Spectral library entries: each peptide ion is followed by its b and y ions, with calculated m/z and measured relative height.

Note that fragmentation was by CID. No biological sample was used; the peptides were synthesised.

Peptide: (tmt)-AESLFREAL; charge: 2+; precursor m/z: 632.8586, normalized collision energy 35
301.207 (26.9) "b1"
430.250 (53.9) "b2"
467.271 (76.9) "b6(2+)"
488.283 (15.4) "y4"
517.282 (100.0) "b3"
531.793 (73.1) "b7(2+)"
567.311 (76.9) "b8(2+)"
748.435 (11.5) "y6"
777.434 (57.7) "b5"
835.467 (73.1) "y7"
933.536 (15.4) "b6"
964.510 (38.5) "y8"

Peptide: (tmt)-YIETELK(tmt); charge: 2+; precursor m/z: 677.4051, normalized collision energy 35
376.276 (47.0) "y1"
393.234 (83.0) "b1"
489.360 (80.0) "y2"
506.318 (50.0) "b2"
618.402 (26.0) "y3"
635.360 (79.0) "b3"
719.450 (87.0) "y4"
736.408 (18.0) "b4"
848.493 (81.0) "y5"
865.450 (77.0) "b5"
961.577 (100.0) "y6"
978.535 (37.0) "b6"

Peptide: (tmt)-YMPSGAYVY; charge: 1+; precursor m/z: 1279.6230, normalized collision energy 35
393.234 (11.0) "b1"
524.274 (34.0) "b2"
621.327 (1.0) "b3"
708.359 (8.0) "b4"
756.356 (13.0) "y7"
765.380 (14.0) "b5"
836.417 (42.0) "b6"
887.397 (10.0) "y8"
999.481 (84.0) "b7"
1098.549 (100.0) "b8"

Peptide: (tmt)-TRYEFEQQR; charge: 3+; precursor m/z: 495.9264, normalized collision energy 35
175.119 (18.3) "y1"
244.163 (18.3) "b2(2+)"
303.178 (14.6) "y2"
325.695 (7.3) "b3(2+)"
331.218 (4.9) "b1"
354.177 (3.7) "y5(2+)"
390.216 (80.5) "b4(2+)"
418.698 (2.4) "y6(2+)"
431.236 (56.1) "y3"
463.750 (23.2) "b5(2+)"
487.319 (12.2) "b2"
528.272 (100.0) "b6(2+)"
560.279 (42.7) "y4"
578.281 (20.7) "y8(2+)"
592.301 (76.8) "b7(2+)"
650.382 (1.2) "b3"
656.330 (81.7) "b8(2+)"
707.347 (54.9) "y5"
779.425 (1.2) "b4"
836.390 (6.1) "y6"
999.453 (6.1) "y7"
1055.536 (2.4) "b6"
1183.594 (3.7) "b7"

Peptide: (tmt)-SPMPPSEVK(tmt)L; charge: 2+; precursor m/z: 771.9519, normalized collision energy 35
317.202 (41.9) "b1"
402.755 (4.7) "y5(2+)"
414.255 (2.3) "b2"
451.281 (2.3) "y6(2+)"
489.360 (16.3) "y2"
499.808 (51.2) "y7(2+)"
545.295 (51.2) "b3"
588.428 (18.6) "y3"
613.854 (97.7) "y9(2+)"
642.348 (14.0) "b4"
706.405 (48.8) "b9(2+)"
717.471 (4.7) "y4"
739.401 (9.3) "b5"
804.503 (7.0) "y5"
826.433 (2.3) "b6"
901.556 (16.3) "y6"
955.476 (14.0) "b7"
998.608 (100.0) "y7"
1054.544 (7.0) "b8"
1129.649 (7.0) "y8"
1226.702 (79.1) "y9"

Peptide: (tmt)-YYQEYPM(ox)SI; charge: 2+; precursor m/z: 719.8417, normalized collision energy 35
463.222 (65.0) "y4"
556.297 (1.0) "b2"
626.285 (10.0) "y5"
684.355 (4.0) "b3"
755.328 (2.0) "y6"
813.398 (11.0) "b4"
976.461 (100.0) "b5"
1220.550 (3.0) "b7"

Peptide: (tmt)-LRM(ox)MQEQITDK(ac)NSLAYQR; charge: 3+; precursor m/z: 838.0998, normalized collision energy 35
250.181 (3.0) "b2(2+)"
303.178 (6.0) "y2"
343.254 (6.0) "b1"
369.201 (1.0) "y6(2+)"
389.219 (1.0) "b4(2+)"
466.241 (18.0) "y3"
499.355 (5.0) "b2"
511.275 (5.0) "y8(2+)"
517.770 (16.0) "b6(2+)"
537.278 (30.0) "y4"
568.788 (3.0) "y9(2+)"
581.799 (44.0) "b7(2+)"
619.312 (9.0) "y10(2+)"
638.341 (26.0) "b8(2+)"
646.391 (3.0) "b3"
650.362 (18.0) "y5"
675.854 (8.0) "y11(2+)"
688.865 (17.0) "b9(2+)"
737.394 (41.0) "y6"
739.884 (11.0) "y12(2+)"
746.378 (100.0) "b10(2+)"
777.431 (4.0) "b4"
804.405 (26.0) "y13(2+)"
851.437 (44.0) "y7"
868.434 (9.0) "y14(2+)"
888.453 (17.0) "b12(2+)"
905.490 (6.0) "b5"
931.969 (13.0) "b13(2+)"
933.954 (6.0) "y15(2+)"
988.511 (18.0) "b14(2+)"
1007.472 (6.0) "y16(2+)"
1021.543 (87.0) "y8"
1024.029 (24.0) "b15(2+)"
1034.532 (8.0) "b6"
1085.523 (4.0) "y17(2+)"
1105.561 (19.0) "b16(2+)"
1136.569 (31.0) "y9"
1162.591 (7.0) "b7"
1169.590 (33.0) "b17(2+)"
1237.617 (46.0) "y10"
1275.675 (8.0) "b8"
1350.701 (12.0) "y11"
1376.723 (3.0) "b9"
1478.760 (6.0) "y12"
1491.750 (2.0) "b10"

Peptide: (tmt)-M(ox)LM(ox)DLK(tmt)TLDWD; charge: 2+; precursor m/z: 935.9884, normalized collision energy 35
718.917 (6.7) "b8(2+)"
752.352 (13.3) "b4"
776.430 (100.0) "b9(2+)"
869.470 (26.7) "b10(2+)"
1119.625 (33.3) "y7"

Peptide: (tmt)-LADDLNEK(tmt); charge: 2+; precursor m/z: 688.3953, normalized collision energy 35
343.254 (22.0) "b1"
376.276 (36.0) "y1"
414.291 (15.0) "b2"
505.318 (23.0) "y2"
529.318 (91.0) "b3"
619.361 (17.0) "y3"
644.345 (100.0) "b4"
732.445 (93.0) "y4"
757.429 (9.0) "b5"
847.472 (90.0) "y5"
871.472 (8.0) "b6"
962.499 (24.0) "y6"
1000.515 (29.0) "b7"
1033.536 (40.0) "y7"

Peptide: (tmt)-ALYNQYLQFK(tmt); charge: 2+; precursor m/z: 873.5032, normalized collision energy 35
301.207 (56.0) "b1"
376.276 (66.0) "y1"
414.291 (82.0) "b2"
523.344 (100.0) "y2"
577.355 (64.0) "b3"
651.403 (92.0) "y3"
691.398 (63.0) "b4"
764.487 (100.0) "y4"
819.456 (95.0) "b5"
927.550 (94.0) "y5"
982.520 (98.0) "b6"
1055.609 (45.0) "y6"
1095.604 (82.0) "b7"
1169.652 (100.0) "y7"
1223.662 (80.0) "b8"
1332.715 (82.0) "y8"
1370.731 (32.0) "b9"
1445.799 (47.0) "y9"

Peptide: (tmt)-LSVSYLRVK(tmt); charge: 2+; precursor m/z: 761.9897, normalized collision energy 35
343.254 (40.0) "b1"
376.276 (40.0) "y1"
430.286 (44.0) "b2"
454.300 (3.0) "y5(2+)"
475.344 (26.0) "y2"
497.816 (3.0) "y6(2+)"
524.821 (31.0) "b7(2+)"
529.355 (27.0) "b3"
547.350 (5.0) "y7(2+)"
574.355 (8.0) "b8(2+)"
590.866 (8.0) "y8(2+)"
616.387 (20.0) "b4"
631.445 (15.0) "y3"
744.529 (31.0) "y4"
779.450 (13.0) "b5"
892.534 (13.0) "b6"
907.593 (19.0) "y5"
994.625 (66.0) "y6"
1048.635 (25.0) "b7"
1093.693 (30.0) "y7"
1147.704 (21.0) "b8"
1180.725 (100.0) "y8"